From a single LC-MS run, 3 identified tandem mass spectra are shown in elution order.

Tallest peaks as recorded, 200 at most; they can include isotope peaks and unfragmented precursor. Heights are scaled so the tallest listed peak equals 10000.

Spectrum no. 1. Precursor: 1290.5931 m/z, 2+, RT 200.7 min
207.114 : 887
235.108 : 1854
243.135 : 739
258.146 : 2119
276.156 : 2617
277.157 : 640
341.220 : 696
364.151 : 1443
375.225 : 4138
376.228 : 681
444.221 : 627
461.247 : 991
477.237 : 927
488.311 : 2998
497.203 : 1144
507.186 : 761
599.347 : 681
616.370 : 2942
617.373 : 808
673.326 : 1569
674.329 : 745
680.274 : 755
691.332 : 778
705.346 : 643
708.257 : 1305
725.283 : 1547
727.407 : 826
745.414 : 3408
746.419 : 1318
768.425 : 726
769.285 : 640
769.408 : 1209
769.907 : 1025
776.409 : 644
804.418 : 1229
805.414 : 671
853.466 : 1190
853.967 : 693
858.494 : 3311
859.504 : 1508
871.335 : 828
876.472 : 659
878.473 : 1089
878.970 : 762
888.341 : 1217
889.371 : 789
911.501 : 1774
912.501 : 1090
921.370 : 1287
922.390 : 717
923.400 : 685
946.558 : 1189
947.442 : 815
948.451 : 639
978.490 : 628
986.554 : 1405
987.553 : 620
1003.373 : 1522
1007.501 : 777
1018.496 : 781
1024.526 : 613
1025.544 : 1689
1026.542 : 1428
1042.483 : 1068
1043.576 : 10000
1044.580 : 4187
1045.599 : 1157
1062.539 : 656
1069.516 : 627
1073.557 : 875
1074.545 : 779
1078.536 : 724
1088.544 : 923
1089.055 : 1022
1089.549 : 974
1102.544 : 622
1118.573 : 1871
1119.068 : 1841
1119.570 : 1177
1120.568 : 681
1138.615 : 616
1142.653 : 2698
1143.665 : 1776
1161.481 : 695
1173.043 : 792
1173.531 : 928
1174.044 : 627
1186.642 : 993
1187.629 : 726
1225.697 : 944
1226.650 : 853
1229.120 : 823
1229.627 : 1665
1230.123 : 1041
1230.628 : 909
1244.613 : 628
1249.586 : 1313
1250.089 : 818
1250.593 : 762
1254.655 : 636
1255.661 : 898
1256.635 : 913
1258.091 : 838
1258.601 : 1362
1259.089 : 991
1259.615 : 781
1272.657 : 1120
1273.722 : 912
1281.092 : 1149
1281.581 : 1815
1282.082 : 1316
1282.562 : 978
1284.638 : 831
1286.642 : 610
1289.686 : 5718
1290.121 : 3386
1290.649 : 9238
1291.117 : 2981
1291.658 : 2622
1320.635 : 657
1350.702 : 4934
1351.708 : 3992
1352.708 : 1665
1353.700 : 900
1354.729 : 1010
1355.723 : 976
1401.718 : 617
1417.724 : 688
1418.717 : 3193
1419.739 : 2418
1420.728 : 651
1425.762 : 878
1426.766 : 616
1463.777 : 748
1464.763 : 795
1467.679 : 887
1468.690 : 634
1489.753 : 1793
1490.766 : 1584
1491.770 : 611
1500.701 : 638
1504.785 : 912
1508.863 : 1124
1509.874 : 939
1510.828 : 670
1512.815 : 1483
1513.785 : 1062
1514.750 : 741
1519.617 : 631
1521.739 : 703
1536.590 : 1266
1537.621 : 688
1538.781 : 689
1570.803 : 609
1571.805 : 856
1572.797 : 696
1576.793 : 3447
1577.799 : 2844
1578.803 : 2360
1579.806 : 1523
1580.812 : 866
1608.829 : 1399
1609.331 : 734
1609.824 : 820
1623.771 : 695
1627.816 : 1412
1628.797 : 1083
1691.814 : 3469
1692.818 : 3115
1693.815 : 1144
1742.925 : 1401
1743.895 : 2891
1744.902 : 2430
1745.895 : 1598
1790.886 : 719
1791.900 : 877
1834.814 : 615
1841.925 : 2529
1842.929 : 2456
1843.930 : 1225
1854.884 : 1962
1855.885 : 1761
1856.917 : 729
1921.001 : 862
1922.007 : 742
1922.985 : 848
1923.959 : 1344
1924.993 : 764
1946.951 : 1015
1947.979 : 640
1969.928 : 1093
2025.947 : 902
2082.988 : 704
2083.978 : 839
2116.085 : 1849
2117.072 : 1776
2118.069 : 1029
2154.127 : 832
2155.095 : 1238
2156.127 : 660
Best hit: YAFDGGNYDSAEM[Oxidation]VGQLEQLVEK selected as M+1, 99%
PTMs: oxidation on M13 | Explained intensity: 40% | Neutral mass: 2579.172 Da (M+1 peak)
Fragment annotation: a_2 at 207.114, b_2 at 235.108, internal-LE at 243.135, y_2-H2O at 258.146, y_2 at 276.156, y_2 isotope at 277.157, internal-QLV at 341.220, y_3 at 375.225, y_3 isotope at 376.228, y_4 at 488.311, b_4 at 497.203, y_5-NH3 at 599.347, y_5 at 616.370, y_5 isotope at 617.373, b_7-NH3 at 708.257, b_7 at 725.283, y_6-H2O at 727.407, y_6 at 745.414, y_6 isotope at 746.419, y_7 at 858.494, y_7 isotope at 859.504, b_8-NH3 at 871.335, b_8 at 888.341, y_8 at 986.554, y_8 isotope at 987.553, b_9 at 1003.373, y_9-H2O at 1025.544, y_9-H2O isotope at 1026.542, y_9 at 1043.576, y_9 isotope at 1044.580, y_10 at 1142.653, y_10 isotope at 1143.665, y_21++ at 1173.043, p-CH4SO++ at 1258.091, p-CH4SO++ isotope at 1258.601, y_11-NH3 at 1272.657, p-H2O++ at 1281.092, y_12-CH4SO at 1354.729, y_12-CH4SO isotope at 1355.723, y_12-NH3 at 1401.718, y_12 at 1418.717, y_13-CH4SO at 1425.762, y_13-CH4SO isotope at 1426.766, y_13 at 1489.753, y_13 isotope at 1490.766, y_13 2nd isotope at 1491.770, b_14 at 1536.590, y_14 at 1576.793, y_14 isotope at 1577.799, y_14 2nd isotope at 1578.803, y_14 3rd isotope at 1579.806, y_15-CH4SO at 1627.816, y_15 at 1691.814, y_15 isotope at 1692.818, y_15 2nd isotope at 1693.815, y_16-CH4SO at 1790.886, y_16-CH4SO isotope at 1791.900, y_16 at 1854.884, y_16 isotope at 1855.885, y_18 at 2025.947, y_19 at 2082.988, y_19 isotope at 2083.978

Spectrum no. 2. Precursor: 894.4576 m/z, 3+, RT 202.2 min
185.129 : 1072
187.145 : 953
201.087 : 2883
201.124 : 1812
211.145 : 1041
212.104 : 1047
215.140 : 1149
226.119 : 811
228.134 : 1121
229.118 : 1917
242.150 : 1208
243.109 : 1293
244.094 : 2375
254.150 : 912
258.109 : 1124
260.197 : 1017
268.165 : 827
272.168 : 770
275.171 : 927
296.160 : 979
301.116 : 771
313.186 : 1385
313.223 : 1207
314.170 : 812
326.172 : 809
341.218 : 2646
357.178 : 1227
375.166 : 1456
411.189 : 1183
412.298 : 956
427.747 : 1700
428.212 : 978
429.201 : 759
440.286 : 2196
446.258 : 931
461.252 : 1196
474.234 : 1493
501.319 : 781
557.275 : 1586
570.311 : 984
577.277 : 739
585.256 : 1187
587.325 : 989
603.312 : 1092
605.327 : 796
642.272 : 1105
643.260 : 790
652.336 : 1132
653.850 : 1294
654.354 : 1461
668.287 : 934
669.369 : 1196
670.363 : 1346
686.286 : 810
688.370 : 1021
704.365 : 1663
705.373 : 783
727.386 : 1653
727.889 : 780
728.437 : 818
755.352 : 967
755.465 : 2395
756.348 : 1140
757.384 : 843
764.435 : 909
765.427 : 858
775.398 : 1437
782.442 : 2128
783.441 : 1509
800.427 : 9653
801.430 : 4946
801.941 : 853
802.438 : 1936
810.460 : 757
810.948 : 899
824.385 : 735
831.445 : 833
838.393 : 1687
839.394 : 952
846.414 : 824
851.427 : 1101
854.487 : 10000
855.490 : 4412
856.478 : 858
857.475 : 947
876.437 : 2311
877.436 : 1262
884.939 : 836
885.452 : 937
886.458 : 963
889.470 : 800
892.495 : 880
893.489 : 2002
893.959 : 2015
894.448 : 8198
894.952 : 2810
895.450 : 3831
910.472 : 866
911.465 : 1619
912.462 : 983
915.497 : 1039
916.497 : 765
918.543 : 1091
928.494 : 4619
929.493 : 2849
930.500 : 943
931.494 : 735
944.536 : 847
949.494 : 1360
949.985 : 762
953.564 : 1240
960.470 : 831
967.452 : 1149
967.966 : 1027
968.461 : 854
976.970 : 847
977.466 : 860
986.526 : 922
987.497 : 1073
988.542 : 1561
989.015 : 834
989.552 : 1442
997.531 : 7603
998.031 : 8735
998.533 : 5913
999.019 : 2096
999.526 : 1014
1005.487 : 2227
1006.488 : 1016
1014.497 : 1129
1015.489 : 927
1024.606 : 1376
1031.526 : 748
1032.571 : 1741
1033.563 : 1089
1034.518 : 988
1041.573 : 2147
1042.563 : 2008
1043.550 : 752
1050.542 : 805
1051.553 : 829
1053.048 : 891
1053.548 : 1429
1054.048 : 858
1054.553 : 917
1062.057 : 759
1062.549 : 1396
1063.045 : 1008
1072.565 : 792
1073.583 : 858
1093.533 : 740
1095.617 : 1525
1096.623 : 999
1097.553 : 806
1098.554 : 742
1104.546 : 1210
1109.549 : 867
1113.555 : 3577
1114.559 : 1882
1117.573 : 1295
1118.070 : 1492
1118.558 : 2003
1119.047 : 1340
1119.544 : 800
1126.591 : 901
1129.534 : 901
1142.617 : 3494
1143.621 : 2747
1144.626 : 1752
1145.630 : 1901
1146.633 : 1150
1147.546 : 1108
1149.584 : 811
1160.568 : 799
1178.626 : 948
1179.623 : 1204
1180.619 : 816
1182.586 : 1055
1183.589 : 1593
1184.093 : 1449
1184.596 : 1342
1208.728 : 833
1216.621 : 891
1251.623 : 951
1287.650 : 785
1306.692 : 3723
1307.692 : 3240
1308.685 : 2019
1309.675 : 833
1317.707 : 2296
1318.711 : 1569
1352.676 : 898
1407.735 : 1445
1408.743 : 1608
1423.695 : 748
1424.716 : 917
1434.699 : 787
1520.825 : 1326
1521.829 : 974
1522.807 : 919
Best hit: EALDQEPNYVLTPHQIEQLWGAK selected as M+2, 90%
PTMs: none | Explained intensity: 22% | Neutral mass: 2680.351 Da (M+2 peak)
Fragment annotation: b_2 at 201.087, y_2-NH3 at 201.124, y_3 at 275.171, b_3-H2O at 296.160, b_3 at 314.170, b_4-H2O at 411.189, b_4 at 429.201, y_4 at 461.252, y_10++ at 605.327, y_11++ at 653.850, y_11++ isotope at 654.354, b_6-H2O at 668.287, y_12++ at 704.365, y_14++ at 810.460, y_7 at 831.445, y_17-NH3++ at 989.015, y_17++ at 997.531, y_17++ isotope at 998.031, y_17++ 2nd isotope at 998.533, y_18-H2O++ at 1053.048, y_18-NH3++ at 1053.548, y_18-NH3++ isotope at 1054.048, y_18-NH3++ 2nd isotope at 1054.553, y_18++ at 1062.057, y_9 at 1072.565, y_19-NH3++ at 1117.573, y_19-NH3++ isotope at 1118.070, y_20++ at 1183.589, y_20++ isotope at 1184.093, y_20++ 2nd isotope at 1184.596, y_11 at 1306.692, y_11 isotope at 1307.692, y_11 2nd isotope at 1308.685, y_12 at 1407.735, y_12 isotope at 1408.743, y_13 at 1520.825, y_13 isotope at 1521.829

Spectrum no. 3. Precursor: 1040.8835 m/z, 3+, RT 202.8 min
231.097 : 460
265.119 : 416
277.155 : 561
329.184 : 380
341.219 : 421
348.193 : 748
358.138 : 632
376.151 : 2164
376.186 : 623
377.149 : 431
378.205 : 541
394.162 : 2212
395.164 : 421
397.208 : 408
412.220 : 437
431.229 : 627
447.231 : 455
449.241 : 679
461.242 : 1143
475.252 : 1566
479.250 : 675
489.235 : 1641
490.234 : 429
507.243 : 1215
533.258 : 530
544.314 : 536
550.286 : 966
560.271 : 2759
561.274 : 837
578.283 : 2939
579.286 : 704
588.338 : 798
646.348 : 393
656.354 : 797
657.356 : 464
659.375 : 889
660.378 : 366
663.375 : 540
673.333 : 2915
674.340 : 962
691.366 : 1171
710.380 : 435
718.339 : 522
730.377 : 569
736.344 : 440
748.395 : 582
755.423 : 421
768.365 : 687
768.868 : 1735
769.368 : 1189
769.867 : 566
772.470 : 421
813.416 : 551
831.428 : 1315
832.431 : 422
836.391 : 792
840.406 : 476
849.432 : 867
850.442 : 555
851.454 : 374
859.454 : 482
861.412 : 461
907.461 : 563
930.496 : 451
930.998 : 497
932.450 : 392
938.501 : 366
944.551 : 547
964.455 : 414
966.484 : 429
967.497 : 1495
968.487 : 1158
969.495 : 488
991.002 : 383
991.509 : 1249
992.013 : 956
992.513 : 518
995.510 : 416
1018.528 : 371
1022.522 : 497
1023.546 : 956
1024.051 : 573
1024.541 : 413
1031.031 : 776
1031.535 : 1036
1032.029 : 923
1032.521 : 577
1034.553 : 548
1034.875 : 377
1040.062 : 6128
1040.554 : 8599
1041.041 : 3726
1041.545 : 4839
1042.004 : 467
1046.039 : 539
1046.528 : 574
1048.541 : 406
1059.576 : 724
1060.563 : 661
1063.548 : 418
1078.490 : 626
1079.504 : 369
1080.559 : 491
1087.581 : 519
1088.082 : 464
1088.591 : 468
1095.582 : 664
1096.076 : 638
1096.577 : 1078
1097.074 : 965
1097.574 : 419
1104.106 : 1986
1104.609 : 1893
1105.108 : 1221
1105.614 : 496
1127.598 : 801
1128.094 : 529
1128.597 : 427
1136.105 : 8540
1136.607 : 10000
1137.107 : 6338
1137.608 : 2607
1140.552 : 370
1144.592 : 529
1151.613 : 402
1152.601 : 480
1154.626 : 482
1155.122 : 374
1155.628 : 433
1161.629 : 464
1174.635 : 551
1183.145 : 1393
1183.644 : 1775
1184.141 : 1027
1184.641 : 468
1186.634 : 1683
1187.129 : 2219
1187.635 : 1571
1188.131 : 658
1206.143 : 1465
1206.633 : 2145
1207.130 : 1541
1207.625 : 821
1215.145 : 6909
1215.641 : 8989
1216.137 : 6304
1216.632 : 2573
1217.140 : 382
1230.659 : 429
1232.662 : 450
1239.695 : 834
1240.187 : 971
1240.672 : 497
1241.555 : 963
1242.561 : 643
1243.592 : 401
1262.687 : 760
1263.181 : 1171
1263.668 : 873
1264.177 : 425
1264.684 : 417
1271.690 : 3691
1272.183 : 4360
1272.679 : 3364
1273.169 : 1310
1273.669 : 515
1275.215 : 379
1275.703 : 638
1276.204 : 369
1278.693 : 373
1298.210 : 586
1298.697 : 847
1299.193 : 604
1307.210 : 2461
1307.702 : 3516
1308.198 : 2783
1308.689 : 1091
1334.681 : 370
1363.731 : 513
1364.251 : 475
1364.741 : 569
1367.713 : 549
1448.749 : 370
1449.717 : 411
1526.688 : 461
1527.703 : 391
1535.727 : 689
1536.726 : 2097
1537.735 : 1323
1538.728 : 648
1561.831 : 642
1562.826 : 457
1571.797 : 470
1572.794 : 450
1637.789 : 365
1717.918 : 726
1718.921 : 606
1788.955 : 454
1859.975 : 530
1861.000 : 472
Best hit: ETYLALGTPGASVAAGVNLM[Oxidation]KDTALAIVNDK selected as M+1, 99%
PTMs: oxidation on M20 | Explained intensity: 65% | Neutral mass: 3119.629 Da (M+1 peak)
Fragment annotation: b_2 at 231.097, internal-TY at 265.119, internal-YL at 277.155, internal-ASVA at 329.184, internal-YLA at 348.193, b_3-H2O at 376.151, y_3 at 376.186, internal-TYL at 378.205, b_3 at 394.162, b_3 isotope at 395.164, internal-PGASV at 412.220, internal-TYLA at 449.241, y_4 at 475.252, a_4 at 479.250, b_4-H2O at 489.235, b_4-H2O isotope at 490.234, b_4 at 507.243, a_5 at 550.286, b_5-H2O at 560.271, b_5-H2O isotope at 561.274, b_5 at 578.283, b_5 isotope at 579.286, y_5 at 588.338, y_6 at 659.375, y_6 isotope at 660.378, a_6 at 663.375, b_6 at 691.366, b_7-H2O at 730.377, b_7 at 748.395, y_7-NH3 at 755.423, y_7 at 772.470, b_8-H2O at 831.428, b_8-H2O isotope at 832.431, b_8 at 849.432, b_8 isotope at 850.442, y_16++ at 859.454, y_18++ at 930.496, y_18++ isotope at 930.998, y_9 at 944.551, b_21-NH3++ at 1022.522, y_20++ at 1023.546, y_20++ isotope at 1024.051, b_21++ at 1031.031, b_21++ isotope at 1031.535, b_21++ 2nd isotope at 1032.029, p-H2O+++ at 1034.553, p+++ at 1040.554, y_10 at 1059.576, y_22++ at 1087.581, y_22++ isotope at 1088.082, y_22++ 2nd isotope at 1088.591, y_23-CH4SO++ at 1104.106, y_23-CH4SO++ isotope at 1104.609, y_23-CH4SO++ 2nd isotope at 1105.108, y_23-CH4SO++ 3rd isotope at 1105.614, y_23-NH3++ at 1127.598, y_23-NH3++ isotope at 1128.094, y_23-NH3++ 2nd isotope at 1128.597, y_23++ at 1136.105, y_23++ isotope at 1136.607, y_23++ 2nd isotope at 1137.107, y_23++ 3rd isotope at 1137.608, y_24-CH4SO++ at 1154.626, y_24-CH4SO++ isotope at 1155.122, y_24-CH4SO++ 2nd isotope at 1155.628, y_25-CH4SO++ at 1183.145, y_25-CH4SO++ isotope at 1183.644, y_25-CH4SO++ 2nd isotope at 1184.141, y_25-CH4SO++ 3rd isotope at 1184.641, y_24++ at 1186.634, y_24++ isotope at 1187.129, y_24++ 2nd isotope at 1187.635, y_24++ 3rd isotope at 1188.131, y_25-H2O++ at 1206.143, y_25++ at 1215.145, y_25++ isotope at 1215.641, y_25++ 2nd isotope at 1216.137, y_25++ 3rd isotope at 1216.632, y_26-H2O++ at 1262.687, y_26-H2O++ isotope at 1263.181, y_26++ at 1271.690, y_26++ isotope at 1272.183, y_26++ 2nd isotope at 1272.679, y_27-H2O++ at 1298.210, y_27++ at 1307.210, y_27++ isotope at 1307.702, y_27++ 2nd isotope at 1308.198, y_27++ 3rd isotope at 1308.689, y_12 at 1334.681, y_28++ at 1363.731, y_14 at 1561.831, y_14 isotope at 1562.826, y_16 at 1717.918, y_16 isotope at 1718.921, y_17 at 1788.955, y_18 at 1859.975

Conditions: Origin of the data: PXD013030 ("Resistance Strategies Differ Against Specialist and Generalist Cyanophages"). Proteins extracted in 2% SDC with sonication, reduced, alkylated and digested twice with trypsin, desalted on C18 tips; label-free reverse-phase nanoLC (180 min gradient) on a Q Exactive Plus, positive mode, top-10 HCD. The proteins had been digested by trypsin. MS/MS fragmentation: HCD.